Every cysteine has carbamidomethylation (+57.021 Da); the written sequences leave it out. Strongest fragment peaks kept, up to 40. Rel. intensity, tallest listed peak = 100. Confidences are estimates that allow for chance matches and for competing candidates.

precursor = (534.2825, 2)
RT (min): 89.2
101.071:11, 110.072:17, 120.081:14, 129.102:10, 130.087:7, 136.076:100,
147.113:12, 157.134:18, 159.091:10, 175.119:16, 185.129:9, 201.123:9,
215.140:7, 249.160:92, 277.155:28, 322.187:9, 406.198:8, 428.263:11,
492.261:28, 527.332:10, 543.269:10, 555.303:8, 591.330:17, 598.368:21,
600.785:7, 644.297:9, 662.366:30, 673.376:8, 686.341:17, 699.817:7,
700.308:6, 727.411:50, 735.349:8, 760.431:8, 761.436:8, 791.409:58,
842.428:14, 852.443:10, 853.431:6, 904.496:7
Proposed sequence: YLEAVGM[+15.9949]LR
Conf.: 99%
Could also be: -
Mods: oxidation on M7 | Chemical formula: C47H78N12O14S | Calculated mass: 1066.5481 Da | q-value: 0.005 | Measured neutral mass: 1066.550 Da | Stretches of unproven order: G6-L8
What each peak is:
- Y immonium, 136.08
- y1, 175.12
- a2, 249.16
- b2, 277.16
- b3, 406.20
- y4-CH4SO, 428.26
- y4, 492.26
- y5-CH4SO, 527.33
- y5, 591.33
- y6-CH4SO, 598.37
- y6, 662.37
- y7-CH4SO, 727.41
- y7, 791.41
- y8, 904.50

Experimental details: Sample details: organism: Gallus gallus; fraction: high-pH fraction 7. The proteins had been digested by trypsin. The measurements used Q Exactive as the mass spectrometer and HCD for fragmentation.